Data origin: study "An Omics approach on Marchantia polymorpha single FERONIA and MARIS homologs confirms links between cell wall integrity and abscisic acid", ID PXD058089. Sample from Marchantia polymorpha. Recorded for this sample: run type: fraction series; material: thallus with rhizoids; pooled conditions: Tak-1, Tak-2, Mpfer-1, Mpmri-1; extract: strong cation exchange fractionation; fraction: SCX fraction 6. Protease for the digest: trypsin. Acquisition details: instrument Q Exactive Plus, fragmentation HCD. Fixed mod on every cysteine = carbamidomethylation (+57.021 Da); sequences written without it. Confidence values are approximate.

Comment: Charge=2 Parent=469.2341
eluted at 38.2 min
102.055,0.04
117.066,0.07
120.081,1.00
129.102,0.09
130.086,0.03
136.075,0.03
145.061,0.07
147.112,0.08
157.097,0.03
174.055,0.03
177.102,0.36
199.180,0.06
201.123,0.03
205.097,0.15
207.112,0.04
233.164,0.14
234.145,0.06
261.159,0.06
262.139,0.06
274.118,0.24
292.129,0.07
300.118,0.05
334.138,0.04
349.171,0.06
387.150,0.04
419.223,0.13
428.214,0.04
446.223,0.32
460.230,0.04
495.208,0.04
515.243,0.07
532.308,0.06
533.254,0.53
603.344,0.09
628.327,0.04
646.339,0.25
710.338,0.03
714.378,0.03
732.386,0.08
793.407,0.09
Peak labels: y1 at 147.11, y2 at 262.14, y3 at 349.17, y4 at 446.22, y5 at 533.25, y6 at 646.34, y7 at 793.41, b2 at 145.06, b3 at 292.13, y1-H2O at 129.10, y1-NH3 at 130.09, y4-H2O at 428.21, y5-H2O at 515.24, y6-H2O at 628.33, b3-H2O at 274.12, a2 at 117.07, prec-H2O++ at 460.23, int(LS) at 201.12, int(FL-CO) at 233.16, int(FL) at 261.16, int(PSD) at 300.12, int(SPSD) at 387.15, imm. F at 120.08
Peptide: GSFLSPSDK
Estimated probability: 99%
Other contenders: nothing close
Theoretical neutral mass: 936.4553 Da | Mass error: -1.7 ppm | Cleavages seen: 7 of 8 | Species: Marchantia polymorpha | Neutral mass: 936.454 Da